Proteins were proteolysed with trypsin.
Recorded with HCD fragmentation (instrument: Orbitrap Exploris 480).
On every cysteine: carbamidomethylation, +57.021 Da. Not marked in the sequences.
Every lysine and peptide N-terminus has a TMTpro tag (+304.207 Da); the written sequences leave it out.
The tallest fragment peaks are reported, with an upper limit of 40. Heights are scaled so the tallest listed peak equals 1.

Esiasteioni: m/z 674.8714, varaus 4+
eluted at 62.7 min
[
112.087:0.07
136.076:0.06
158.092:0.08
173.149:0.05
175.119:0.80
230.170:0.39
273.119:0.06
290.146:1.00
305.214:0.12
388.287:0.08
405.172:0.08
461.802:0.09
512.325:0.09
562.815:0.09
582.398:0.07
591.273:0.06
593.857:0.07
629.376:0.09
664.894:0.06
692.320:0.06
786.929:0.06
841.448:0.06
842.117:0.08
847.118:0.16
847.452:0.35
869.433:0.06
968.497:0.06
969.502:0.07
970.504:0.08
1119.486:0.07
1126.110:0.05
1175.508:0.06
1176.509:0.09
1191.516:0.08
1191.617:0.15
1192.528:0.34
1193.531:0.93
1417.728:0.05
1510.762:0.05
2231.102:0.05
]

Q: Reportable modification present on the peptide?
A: None to report.

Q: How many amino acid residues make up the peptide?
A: Residues: 16.

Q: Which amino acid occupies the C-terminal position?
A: Arginine (R)

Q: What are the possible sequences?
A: {"KGQTYAAEDKTSVDDR": 0.99}

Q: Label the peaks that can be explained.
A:
175.119,y1 +R
290.146,y2 +D
405.172,y3 +D
591.273,y5 +SV
692.320,y6 +T
562.815,y7^2+ +K
1510.762,y11
461.802,b3^2+ +KGQ
512.325,b4^2+ +T
593.857,b5^2+ +Y
629.376,b6^2+ +A
664.894,b7^2+ +A
786.929,b9^2+ +ED
158.092,y1-NH3
273.119,y2-NH3
112.087,imm R-NH3
136.076,imm Y
305.214,cleaved tag

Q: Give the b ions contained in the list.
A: b3, b4, b5, b6, b7 and b9.

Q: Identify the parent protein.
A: Popeye domain-containing protein 1 (POPDC1, Q8NE79), residues 157 to 172.